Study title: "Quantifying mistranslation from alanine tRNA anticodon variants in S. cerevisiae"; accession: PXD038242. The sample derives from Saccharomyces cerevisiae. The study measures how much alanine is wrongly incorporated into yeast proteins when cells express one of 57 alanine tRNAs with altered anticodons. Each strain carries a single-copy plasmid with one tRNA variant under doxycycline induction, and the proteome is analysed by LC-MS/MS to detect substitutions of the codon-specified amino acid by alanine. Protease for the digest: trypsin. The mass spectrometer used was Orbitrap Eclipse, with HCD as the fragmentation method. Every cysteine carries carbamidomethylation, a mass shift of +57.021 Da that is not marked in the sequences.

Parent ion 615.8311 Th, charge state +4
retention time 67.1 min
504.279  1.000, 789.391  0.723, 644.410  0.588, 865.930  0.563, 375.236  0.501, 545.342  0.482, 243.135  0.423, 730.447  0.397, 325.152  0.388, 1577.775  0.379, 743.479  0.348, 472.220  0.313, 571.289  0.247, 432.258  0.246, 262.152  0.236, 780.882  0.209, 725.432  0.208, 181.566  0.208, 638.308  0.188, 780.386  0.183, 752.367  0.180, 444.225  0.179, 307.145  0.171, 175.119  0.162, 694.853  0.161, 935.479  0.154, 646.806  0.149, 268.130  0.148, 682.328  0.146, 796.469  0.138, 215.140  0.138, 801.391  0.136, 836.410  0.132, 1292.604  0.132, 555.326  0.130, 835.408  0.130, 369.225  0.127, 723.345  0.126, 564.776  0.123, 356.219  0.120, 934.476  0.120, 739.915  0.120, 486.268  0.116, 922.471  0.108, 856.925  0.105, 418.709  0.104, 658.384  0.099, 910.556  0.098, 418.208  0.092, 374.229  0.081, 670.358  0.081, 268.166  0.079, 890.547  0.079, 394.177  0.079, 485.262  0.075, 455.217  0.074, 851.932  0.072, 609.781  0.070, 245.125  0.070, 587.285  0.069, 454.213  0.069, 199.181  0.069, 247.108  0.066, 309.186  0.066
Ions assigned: 175.119 = y1, 262.152 = y2, 375.236 = y3, 504.279 = y4, 309.186 = y5(2+), 730.447 = y6, 564.776 = b10(2+), 638.308 = b11(2+), 694.853 = b12(2+), 752.367 = b13(2+), 780.882 = b14(2+), 865.930 = b15(2+), 922.471 = b16(2+), 245.125 = y2-NH3, 486.268 = y4-H2O, 268.166 = b3-H2O, 856.925 = b15-H2O(2+), 356.219 = internal-ILE
Plausible peptides:
  ATLPHGK[Acetyl]EDHFIDGK[Acetyl]ILELSR	80%
  something else	20%